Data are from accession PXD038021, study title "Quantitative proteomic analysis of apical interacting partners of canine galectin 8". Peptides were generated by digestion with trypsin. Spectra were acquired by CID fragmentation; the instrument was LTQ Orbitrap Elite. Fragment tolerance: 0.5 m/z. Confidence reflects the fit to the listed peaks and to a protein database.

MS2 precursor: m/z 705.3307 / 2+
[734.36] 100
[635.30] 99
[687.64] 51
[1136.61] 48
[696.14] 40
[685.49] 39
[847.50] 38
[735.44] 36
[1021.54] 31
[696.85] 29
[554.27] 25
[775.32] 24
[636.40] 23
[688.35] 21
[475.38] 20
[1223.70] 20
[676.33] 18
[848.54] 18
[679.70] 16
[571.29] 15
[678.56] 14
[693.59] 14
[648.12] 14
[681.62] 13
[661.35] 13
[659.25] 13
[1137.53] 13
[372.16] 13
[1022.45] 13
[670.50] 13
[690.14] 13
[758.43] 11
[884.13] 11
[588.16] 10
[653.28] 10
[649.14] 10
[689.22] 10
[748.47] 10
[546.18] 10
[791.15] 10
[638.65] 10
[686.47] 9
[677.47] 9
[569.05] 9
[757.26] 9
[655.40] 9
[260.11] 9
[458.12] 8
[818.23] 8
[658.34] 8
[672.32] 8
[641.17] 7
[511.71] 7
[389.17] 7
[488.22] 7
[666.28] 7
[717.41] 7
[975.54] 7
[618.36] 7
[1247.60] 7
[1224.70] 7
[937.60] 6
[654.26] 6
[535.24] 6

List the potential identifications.
WSDC[Propionamide]IVC[Carbamidomethyl]NTLK (very likely, 90%)

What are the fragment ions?
260.11 (y2) | 389.17 (b3) | 475.38 (y4) | 535.24 (a4) | 569.05 (y9^2) | 618.36 (y5-NH3) | 635.30 (y5) | 636.40 (y5 isotope) | 658.34 (b5-H2O) | 676.33 (b5) | 677.47 (b5 isotope) | 696.14 (parent-H2O^2) | 717.41 (y6-NH3) | 734.36 (y6) | 735.44 (y6 isotope) | 775.32 (b6) | 847.50 (y7) | 848.54 (y7 isotope) | 1021.54 (y8) | 1022.45 (y8 isotope) | 1136.61 (y9) | 1137.53 (y9 isotope) | 1223.70 (y10) | 1224.70 (y10 isotope)